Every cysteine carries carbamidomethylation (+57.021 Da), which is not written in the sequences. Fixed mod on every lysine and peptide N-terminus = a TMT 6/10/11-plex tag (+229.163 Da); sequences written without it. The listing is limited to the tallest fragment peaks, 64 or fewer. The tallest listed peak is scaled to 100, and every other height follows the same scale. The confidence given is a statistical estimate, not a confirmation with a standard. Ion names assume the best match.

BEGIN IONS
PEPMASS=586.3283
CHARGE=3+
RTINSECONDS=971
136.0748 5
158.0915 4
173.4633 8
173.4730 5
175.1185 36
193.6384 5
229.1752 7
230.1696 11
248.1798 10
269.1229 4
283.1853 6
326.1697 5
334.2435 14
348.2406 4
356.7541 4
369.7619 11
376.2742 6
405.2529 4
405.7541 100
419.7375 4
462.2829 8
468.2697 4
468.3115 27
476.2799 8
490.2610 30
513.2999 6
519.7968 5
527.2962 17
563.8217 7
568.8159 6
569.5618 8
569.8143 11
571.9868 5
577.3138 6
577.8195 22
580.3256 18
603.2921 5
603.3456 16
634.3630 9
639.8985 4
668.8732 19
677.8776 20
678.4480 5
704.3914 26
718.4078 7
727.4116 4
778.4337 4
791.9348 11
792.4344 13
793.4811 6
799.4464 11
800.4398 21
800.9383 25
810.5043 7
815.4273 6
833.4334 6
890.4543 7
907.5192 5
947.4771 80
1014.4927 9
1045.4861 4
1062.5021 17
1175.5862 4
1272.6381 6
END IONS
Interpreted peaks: 405.75: b5++ | 947.48: y9+ | 175.12: y1+ | 490.26: y4+ | 468.31: b2-NH3+ | 704.39: y6+ | 577.82: b9++ | 677.88: b11++ | 668.87: b11-H2O++ | 580.33: precursor-H2O+++ | 1062.50: y10+ | 527.30: b8++ | 603.35: y5+ | 792.43: b13++ isotope | 791.93: b13++ | 230.17: intact tag | 634.36: b10++ | 890.45: y8+ | 810.50: b5+ | 718.41: b12-H2O++ | 833.43: y7+ | 1272.64: y12+ | 793.48: b5-NH3+ | 568.82: b9-H2O++ | 815.43: y7-H2O+ | 283.19: b3-NH3++ | 678.45: b4-NH3+ | 907.52: b7-NH3+ | 326.17: int. PLD | 193.64: b1++ | 1175.59: y11+ | 158.09: y1-NH3+ | 727.41: b12++ | 348.24: b4++
Putative peptide: RVPLDGGETISVER 99%
Mods: only the fixed ones
Cleavages seen: 13 of 13
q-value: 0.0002
Organism: Chaetomium thermophilum
Measured neutral mass: 1755.963 Da
Order taken from the database: none

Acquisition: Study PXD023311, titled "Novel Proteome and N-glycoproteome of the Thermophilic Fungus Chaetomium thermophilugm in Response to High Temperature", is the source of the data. The sample was taken from Thermochaetoides thermophila. Recorded for this sample: strain: CGMCC 3.17990; material: mycelium; medium: CCM medium; time: 3 days growth; temperature: 30, 50 and 55 °C mixed in one TMT set; fraction: 14. The digestion used trypsin. Data were collected with HCD fragmentation on Q Exactive Plus.